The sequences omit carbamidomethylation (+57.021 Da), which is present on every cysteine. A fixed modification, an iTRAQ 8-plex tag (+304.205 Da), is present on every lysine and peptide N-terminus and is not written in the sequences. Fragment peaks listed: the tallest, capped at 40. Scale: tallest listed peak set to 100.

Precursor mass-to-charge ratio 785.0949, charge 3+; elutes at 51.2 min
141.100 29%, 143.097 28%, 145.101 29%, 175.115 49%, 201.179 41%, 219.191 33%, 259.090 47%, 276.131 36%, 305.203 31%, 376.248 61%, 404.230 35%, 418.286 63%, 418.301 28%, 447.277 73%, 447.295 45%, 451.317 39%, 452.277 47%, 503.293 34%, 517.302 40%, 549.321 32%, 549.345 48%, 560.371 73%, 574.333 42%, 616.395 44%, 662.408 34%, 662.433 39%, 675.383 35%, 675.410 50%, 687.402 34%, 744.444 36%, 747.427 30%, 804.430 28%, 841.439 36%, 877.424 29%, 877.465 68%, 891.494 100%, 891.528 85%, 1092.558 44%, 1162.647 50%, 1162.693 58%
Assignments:
  376.248 b1
  404.230 y3
  447.295 b2
  517.302 y4
  560.371 b3
  616.395 y5
  675.410 b4
  744.444 y6
  877.465 b6
  891.494 y7
  1092.558 b8
  1162.647 y10
ID: AAIDSN[Deamidated]SQVGTIFQVLQTR [very high]
Mods: deamidation on N6; Monoisotopic mass: 2352.2592 Da; Precursor mass error: +1.6 ppm; Explained intensity: 36%; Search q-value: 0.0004; Precursor neutral mass: 2352.263 Da; Order not fixed by the main ion series: S5-N6, S7-Q8, G10-I12, Q17-R19

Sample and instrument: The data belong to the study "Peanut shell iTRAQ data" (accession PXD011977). Species of origin: Arachis hypogaea. Sample details: run type: fraction series; material: shell; extract: high-pH reversed-phase peptide fraction; itraq channels: mixed treatment conditions. The digesting enzyme was trypsin. The instrument in this experiment was TripleTOF 5600.